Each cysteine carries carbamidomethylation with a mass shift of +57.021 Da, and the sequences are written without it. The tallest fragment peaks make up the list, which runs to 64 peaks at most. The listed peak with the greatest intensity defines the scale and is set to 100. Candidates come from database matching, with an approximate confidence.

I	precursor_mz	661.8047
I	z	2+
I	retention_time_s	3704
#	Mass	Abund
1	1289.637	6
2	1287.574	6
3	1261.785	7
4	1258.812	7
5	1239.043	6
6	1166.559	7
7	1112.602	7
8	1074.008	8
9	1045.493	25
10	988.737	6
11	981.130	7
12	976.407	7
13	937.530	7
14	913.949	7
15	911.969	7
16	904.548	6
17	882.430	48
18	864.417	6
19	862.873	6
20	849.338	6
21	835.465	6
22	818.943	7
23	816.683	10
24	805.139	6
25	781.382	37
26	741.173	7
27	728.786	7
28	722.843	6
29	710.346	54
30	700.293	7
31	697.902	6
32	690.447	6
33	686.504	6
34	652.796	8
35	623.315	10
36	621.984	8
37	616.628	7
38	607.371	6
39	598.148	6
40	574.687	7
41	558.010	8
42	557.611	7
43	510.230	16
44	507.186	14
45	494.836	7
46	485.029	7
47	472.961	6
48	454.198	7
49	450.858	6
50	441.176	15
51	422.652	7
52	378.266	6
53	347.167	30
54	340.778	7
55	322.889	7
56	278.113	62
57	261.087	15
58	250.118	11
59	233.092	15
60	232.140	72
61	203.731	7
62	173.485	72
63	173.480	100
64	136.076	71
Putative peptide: YNYTASLYN(+0.98)GR (99%)
Mods: deamidation on N9
Elemental formula: C59H83N15O20
Calculated monoisotopic mass: 1321.5939 Da
Intensity explained: 49%
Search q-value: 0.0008
Matched peaks:
136.076,imm. Y
232.140,y2
250.118,a2
261.087,b2-NH3
278.113,b2
347.167,y3
441.176,b3
510.230,y4
623.315,y5
652.796,parent-H2O²⁺
700.293,b6
710.346,y6
781.382,y7
864.417,y8-H2O
882.430,y8
1045.493,y9

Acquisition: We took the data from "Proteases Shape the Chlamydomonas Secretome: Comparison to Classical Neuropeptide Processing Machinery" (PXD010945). The sample was taken from Chlamydomonas reinhardtii. enzyme=trypsin. These are HCD spectra acquired on Orbitrap Fusion.